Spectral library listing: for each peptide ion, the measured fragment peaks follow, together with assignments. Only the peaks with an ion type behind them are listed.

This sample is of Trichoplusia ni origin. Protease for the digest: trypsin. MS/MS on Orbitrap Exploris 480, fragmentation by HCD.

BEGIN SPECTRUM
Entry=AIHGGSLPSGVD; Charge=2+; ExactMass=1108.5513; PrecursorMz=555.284
m/z;intensidad;asignación
129.10;401;int. GV-CO
134.05;176;y1
157.10;317;int. GV
157.13;82;a2
167.08;117;int. PS-H2O
185.09;121;int. PS
195.09;82;int. HG
224.10;181;int. PSG-H2O
233.11;119;y2
242.12;98;int. PSG
252.11;65;int. HGG
322.19;284;b3
341.18;138;int. PSGV
367.21;159;b8++
379.21;128;b4
401.72;241;b9-H2O++
436.23;105;b5
439.23;108;b10++
474.22;254;y5
495.27;86;a6
505.25;210;b6-H2O
523.26;389;b6
608.36;215;a7
618.34;874;b7-H2O
636.35;970;b7
849.46;112;a10
859.45;357;b10-H2O
877.46;999;b10
END SPECTRUM
Confidence: 0.99

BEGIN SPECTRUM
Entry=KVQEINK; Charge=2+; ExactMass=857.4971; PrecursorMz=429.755
m/z;intensidad;asignación
129.10;999;y1-H2O
130.09;111;y1-NH3
147.11;122;y1
261.16;107;y2
374.24;62;y3
503.28;63;y4
614.32;98;y5-NH3
631.34;98;y5
730.42;133;y6
END SPECTRUM
Confidence: 0.99

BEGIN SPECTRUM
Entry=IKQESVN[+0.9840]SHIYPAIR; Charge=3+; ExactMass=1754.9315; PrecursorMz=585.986
m/z;intensidad;asignación
136.08;60;Y immonium
158.09;29;y1-NH3
159.11;62;int. SV-CO
175.12;219;y1
187.11;36;int. SV
197.10;39;int. SH-CO
223.16;44;int. HI-CO
225.10;220;int. SH
225.16;50;b2-NH3
230.11;85;int. QE-CO
240.10;48;int. QE-H2O
242.19;184;b2
251.15;52;int. HI
258.11;128;int. QE
302.14;27;int. SVN[+0.9840]
327.13;90;int. QES-H2O
338.18;76;int. SHI
340.13;84;int. N[+0.9840]SH
345.14;52;int. QES
352.24;27;b3-H2O
359.24;30;y3
370.25;86;b3
386.21;28;int. KQE
435.26;237;y7++
439.27;74;y4-NH3
453.21;38;int. N[+0.9840]SHI
456.30;730;y4
478.77;338;y8++
503.76;33;b9-H2O++
512.76;92;b9++
527.28;48;y9-H2O++
536.29;300;y9++
548.29;169;y14+++
580.31;33;precursor-NH3+++
602.33;41;y5-NH3
619.36;999;y5
629.34;146;y11++
684.85;106;y12-H2O++
693.86;146;y12++
732.45;628;y6
748.88;189;y13-H2O++
749.38;430;y13-NH3++
757.89;124;y13++
800.43;46;b7
821.94;32;y14++
822.44;49;y14++ 13C
869.51;160;y7
887.46;41;b8
956.54;227;y8
1024.51;41;b9
1071.56;390;y9
1170.64;43;y10
1257.66;106;y11
END SPECTRUM
Confidence: 0.99